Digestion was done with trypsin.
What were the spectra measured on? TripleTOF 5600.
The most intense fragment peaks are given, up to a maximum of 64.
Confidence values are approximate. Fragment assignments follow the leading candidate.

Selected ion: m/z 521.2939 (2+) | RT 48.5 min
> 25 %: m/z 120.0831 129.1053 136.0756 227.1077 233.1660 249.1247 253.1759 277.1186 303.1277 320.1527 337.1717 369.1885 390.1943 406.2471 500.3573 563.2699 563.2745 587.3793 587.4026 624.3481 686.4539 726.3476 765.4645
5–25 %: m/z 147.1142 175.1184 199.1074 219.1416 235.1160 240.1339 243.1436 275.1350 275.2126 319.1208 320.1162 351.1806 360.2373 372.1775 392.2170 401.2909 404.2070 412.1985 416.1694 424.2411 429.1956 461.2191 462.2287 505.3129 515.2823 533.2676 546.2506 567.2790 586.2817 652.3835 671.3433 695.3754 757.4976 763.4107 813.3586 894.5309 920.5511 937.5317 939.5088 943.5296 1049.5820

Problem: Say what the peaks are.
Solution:
147.1142,y1 +K
275.2126,y2 +K
406.2471,y3 +M
505.3129,y4 +V
652.3835,y5 +F
765.4645,y6 +L
277.1186,b2 +FE
249.1247,a2
120.0831,immonium F

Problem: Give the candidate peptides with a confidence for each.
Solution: FELFVMKK
Confidence in the match: 0.99
Not ruled out: none close

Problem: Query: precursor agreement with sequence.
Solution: Referenced to the computed m/z of 521.2937, the error is +0.4 ppm.